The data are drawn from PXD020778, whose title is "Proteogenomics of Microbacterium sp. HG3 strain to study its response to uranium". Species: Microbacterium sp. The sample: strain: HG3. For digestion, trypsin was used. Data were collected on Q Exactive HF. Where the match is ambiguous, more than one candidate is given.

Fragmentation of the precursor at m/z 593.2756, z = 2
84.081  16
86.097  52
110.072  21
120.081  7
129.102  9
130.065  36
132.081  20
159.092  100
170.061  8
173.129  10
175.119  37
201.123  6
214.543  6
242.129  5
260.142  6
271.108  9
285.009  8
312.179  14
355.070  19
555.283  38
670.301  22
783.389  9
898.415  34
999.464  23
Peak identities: imm L/I at 86.097; imm H at 110.072; imm W at 159.092; y1 at 175.119; a2 at 260.142; y2 at 312.179; y4 at 555.283; y5 at 670.301; y6 at 783.389; y7 at 898.415; y8 at 999.464
First choice: WTDLDGWHR (99%)
Modified residues: none
Mass error: +0.3 ppm
Share of listed intensity explained: 69%
Bond coverage: 7 of 8
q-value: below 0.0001
Observed mass: 1184.537 Da